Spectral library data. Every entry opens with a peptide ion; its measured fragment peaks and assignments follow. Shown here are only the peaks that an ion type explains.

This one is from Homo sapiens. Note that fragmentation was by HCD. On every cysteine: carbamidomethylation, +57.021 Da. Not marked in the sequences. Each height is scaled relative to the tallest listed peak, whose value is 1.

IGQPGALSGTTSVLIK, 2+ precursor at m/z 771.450
129.10, 0.036 <y1-18>
147.11, 0.081 <y1>
155.08, 0.092 <internal-PG>
171.11, 0.103 <b2>
186.09, 0.030 <internal-GQ>
226.12, 0.206 <internal-QP>
260.20, 0.065 <y2>
271.18, 0.076 <a3>
299.17, 0.252 <b3>
339.20, 0.124 <internal-PGAL>
373.28, 0.084 <y3>
396.23, 0.026 <b4>
426.24, 0.030 <internal-PGALS>
472.35, 0.023 <y4>
507.26, 0.028 <b6-17>
524.28, 0.073 <b6>
613.36, 0.055 <y13-18(2+)>
622.37, 1.000 <y13(2+)>
660.43, 0.029 <y6>
677.39, 0.104 <y14-18(2+)>
677.89, 0.110 <y14-17(2+)>
818.50, 0.227 <y8>
905.53, 0.458 <y9>
1018.62, 0.222 <y10>
1089.65, 0.078 <y11>
1225.73, 0.024 <y13-18>
1243.73, 0.699 <y13>
Chance of being right: 0.99

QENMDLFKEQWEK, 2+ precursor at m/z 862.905
120.08, 0.046 <imm F>
129.10, 0.240 <y1-18>
130.09, 0.053 <y1-17>
147.11, 0.176 <y1>
159.09, 0.144 <imm W>
230.12, 0.047 <a2>
240.10, 0.048 <b2-18>
241.08, 0.110 <b2-17>
258.11, 0.172 <b2>
258.15, 0.112 <y2-18>
276.16, 0.053 <y2>
354.14, 0.049 <b3-18>
355.13, 0.244 <b3-17>
372.15, 0.055 <b3>
462.24, 0.167 <y3>
486.17, 0.063 <b4-17>
554.29, 0.052 <y8(2+)>
573.27, 0.065 <y4-17>
600.21, 0.053 <b5-18>
601.20, 0.214 <b5-17>
701.33, 0.125 <y5-18>
719.34, 0.116 <y5>
847.44, 0.244 <y6>
853.90, 0.404 <prec-18(2+)>
854.40, 1.000 <prec-17(2+)>
1006.48, 0.046 <b8>
1107.59, 0.064 <y8>
1222.62, 0.120 <y9>
1223.62, 0.127 <y9 iso1>
1467.69, 0.052 <y11>
Chance of being right: 0.99